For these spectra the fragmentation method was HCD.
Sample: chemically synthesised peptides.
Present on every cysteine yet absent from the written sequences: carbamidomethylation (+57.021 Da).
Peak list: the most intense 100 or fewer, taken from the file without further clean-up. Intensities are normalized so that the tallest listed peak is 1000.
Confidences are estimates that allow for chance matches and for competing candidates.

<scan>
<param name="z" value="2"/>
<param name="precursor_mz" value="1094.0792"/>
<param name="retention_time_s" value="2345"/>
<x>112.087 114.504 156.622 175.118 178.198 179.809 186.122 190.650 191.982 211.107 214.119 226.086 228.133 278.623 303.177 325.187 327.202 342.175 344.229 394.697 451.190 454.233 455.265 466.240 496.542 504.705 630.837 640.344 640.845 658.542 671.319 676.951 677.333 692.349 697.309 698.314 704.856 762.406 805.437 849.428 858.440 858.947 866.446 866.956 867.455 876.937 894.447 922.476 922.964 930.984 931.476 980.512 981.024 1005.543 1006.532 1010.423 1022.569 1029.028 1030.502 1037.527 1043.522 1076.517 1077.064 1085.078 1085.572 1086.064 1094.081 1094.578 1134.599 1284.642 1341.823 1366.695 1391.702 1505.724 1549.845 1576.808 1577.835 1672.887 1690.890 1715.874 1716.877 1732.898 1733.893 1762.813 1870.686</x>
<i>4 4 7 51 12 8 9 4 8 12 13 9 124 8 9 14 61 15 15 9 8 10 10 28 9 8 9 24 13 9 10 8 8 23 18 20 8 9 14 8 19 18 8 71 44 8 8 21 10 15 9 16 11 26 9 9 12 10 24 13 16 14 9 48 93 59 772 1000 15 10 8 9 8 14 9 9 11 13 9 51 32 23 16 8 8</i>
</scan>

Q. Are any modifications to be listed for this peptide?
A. No, none.

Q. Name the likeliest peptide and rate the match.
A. INVQPLNEQESLLSRYQR (confidence 0.99)

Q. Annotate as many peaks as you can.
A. 175.118 is y1, 303.177 is y2, 466.240 is y3, 1022.569 is y8, 640.344 is y10++, 704.856 is y11++, 1732.898 is y14, 866.956 is y14++, 930.984 is y15++, 980.512 is y16++, 1037.527 is y17++, 228.133 is b2, 327.202 is b3, 455.265 is b4, 692.349 is y5-NH3, 805.437 is y6-NH3, 1005.543 is y8-NH3, 1134.599 is y9-NH3, 1391.702 is y11-NH3, 1505.724 is y12-NH3, 1715.874 is y14-NH3, 858.440 is y14-NH3++, 922.476 is y15-NH3++, 1029.028 is y17-NH3++, 211.107 is b2-NH3, 762.406 is b7-NH3, 1085.078 is parent-H2O++, 1085.572 is parent-NH3++, 1094.081 is parent++, 186.122 is internal NV-CO, 214.119 is internal NV, 325.187 is internal VQP, 342.175 is internal NVQ, 112.087 is immonium R-NH3, 640.845 is y10++ iso1, 858.947 is y14-NH3++ iso1, 867.455 is y14++ iso1, 1086.064 is parent-NH3++ iso1, 1094.578 is parent++ iso1, 1716.877 is y14-NH3 iso1, 1733.893 is y14 iso1

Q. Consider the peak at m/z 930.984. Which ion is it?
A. m/z 930.984 corresponds to y15++, i.e. the last 15 residues (QPLNEQESLLSRYQR), charge 2+.

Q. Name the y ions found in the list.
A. y1, y2, y3, y8, y10, y11, y14, y15, y16 and y17.

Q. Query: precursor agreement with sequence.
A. The theoretical m/z is 1094.0795, which gives an error of -0.2 ppm.

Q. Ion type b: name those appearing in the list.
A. b2, b3 and b4.